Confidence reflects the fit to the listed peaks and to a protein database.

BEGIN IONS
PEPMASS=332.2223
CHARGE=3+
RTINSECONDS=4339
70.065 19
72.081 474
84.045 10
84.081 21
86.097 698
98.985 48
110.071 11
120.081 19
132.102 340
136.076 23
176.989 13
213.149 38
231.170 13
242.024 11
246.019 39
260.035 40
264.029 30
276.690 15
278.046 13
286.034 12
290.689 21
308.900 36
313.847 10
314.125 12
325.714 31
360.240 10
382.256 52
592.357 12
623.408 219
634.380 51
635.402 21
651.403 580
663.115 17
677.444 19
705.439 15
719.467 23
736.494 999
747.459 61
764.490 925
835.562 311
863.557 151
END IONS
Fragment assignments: {"132.102": "y1", "231.170": "y2", "290.689": "b5++", "651.403": "b6", "764.490": "b7", "863.557": "b8", "634.380": "b6-NH3", "747.459": "b7-NH3", "623.408": "a6", "736.494": "a7", "835.562": "a8", "70.065": "imm. P", "72.081": "imm. V", "86.097": "imm. L/I"}
Putative IDs: {"RPRGLALVL": "99%"}
Modified residues: none | Chemical formula: C45H83N15O10 | Share of listed intensity explained: 89% | Protein match: Caspase-2 (CASP2, P42575) | Position in protein: 197-205 | Protein's organism: Homo sapiens | Residues whose order the peaks leave open: R1-L5

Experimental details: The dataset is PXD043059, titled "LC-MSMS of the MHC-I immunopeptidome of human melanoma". Material from Homo sapiens was analysed. The sample: extract: MHC class I immunoprecipitated peptides. No protease was added before measurement. Run on orbitrap.